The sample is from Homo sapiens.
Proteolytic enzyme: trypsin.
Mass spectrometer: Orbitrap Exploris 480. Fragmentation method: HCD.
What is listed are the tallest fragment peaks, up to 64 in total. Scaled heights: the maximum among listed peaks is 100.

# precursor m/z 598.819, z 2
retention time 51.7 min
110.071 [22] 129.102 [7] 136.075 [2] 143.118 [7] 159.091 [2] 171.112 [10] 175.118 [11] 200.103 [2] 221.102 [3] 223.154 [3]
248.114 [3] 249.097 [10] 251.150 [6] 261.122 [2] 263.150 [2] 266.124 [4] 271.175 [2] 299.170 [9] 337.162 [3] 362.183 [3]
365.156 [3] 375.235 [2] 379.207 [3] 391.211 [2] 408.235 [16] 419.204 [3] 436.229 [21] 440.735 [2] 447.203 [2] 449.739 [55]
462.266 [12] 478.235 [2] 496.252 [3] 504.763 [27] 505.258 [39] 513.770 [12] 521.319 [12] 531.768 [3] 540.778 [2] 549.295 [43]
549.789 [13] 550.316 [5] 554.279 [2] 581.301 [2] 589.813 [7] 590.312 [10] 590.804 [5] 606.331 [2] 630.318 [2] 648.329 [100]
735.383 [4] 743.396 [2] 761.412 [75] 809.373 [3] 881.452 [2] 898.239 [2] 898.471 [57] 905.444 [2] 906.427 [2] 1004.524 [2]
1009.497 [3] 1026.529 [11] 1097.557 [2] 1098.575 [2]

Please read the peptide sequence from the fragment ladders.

Precursor record: m/z 598.819 | charge 2+ | neutral mass 1195.623 Da.

y-ion series, C-terminus onward, starting at 19.018 (water plus a proton):
y1 175.118: +156.100 = R
y3 375.235: +200.117 = possibly L/I + S, or T + V
y4 462.266: +87.031 = S
y(n) 648.329: +186.063 = possibly W, or A + D, or E + G
y(n) 761.412: +113.083 = L/I
y(n) 898.471: +137.059 = H
y(n) 1026.529: +128.058 = Q
y(n) 1097.557: +71.028 = A
From the final y ion to the full peptide (MH+): 99.07 = V

Take a proton (1.007) as the start and read the b series from the N-terminus:
b2 171.112: +170.105 = possibly A + V, or G + L/I
b3 299.170: +128.058 = Q
b4 436.229: +137.059 = H
b6 606.331: +170.102 = possibly A + V, or G + L/I
b7 735.383: +129.052 = E

From b 606.331, y 648.329 and the neutral mass: 57.02 = G

These singly charged ions give only part of the sequence: VAQHLGES(200.117 Da)R. L stands for leucine or isoleucine, which have the same mass.

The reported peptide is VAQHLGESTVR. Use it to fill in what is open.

- TV: calculated 200.116, observed 200.117
Whole peptide: calculated 1195.631 Da, measured 1195.623.

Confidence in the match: secure, 99%
Labelled peaks:
110.071  immonium H
143.118  a2
171.112  b2
175.118  y1
200.103  internal AQ
223.154  internal HL-CO
251.150  internal HL
266.124  internal QH
271.175  a3
299.170  b3
337.162  internal AQH
375.235  y3
379.207  internal QHL
408.235  a4
419.204  b4-NH3
436.229  b4
440.735  y8-H2O++
449.739  y8++
462.266  y4
504.763  y9-H2O++
505.258  y9-NH3++
513.770  y9++
540.778  y10-NH3++
589.813  precursor-H2O++
590.312  precursor-NH3++
606.331  b6
630.318  y6-H2O
648.329  y6
735.383  b7
743.396  y7-H2O
761.412  y7
881.452  y8-NH3
898.471  y8
905.444  b9-H2O
906.427  b9-NH3
1009.497  y9-NH3
1026.529  y9
1097.557  y10